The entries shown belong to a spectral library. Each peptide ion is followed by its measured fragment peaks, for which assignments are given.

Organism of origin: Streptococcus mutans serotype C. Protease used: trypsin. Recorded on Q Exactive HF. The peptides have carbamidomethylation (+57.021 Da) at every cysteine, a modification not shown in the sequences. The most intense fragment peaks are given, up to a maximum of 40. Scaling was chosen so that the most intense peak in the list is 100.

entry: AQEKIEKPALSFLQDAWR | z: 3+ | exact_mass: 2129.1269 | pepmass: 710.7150
# Ion m/z	Abundance [%]	annotation
159.092	21	imm W
159.113	27
169.097	22	internal PA
175.119	66	y1
183.076	38	b2-NH3
191.117	92
200.102	52	b2
216.098	21
217.246	38
219.113	55
240.134	34	internal EK-H2O
258.145	22	internal EK
303.683	26
338.183	34
418.221	34
432.235	45	y3
547.264	26	y4
554.256	25
570.327	26	b5
581.282	52
625.290	50
675.320	69	y5
694.363	27
739.382	31
781.397	32
788.404	74	y6
885.441	22
886.450	50
935.473	54	y7
950.513	31
1001.476	57
1022.499	100	y8
1024.492	23
1072.512	59
1135.599	38	y9
1136.584	23
1201.546	35
1202.552	57
1206.609	25	y10
1303.673	76	y11
Match confidence: 99%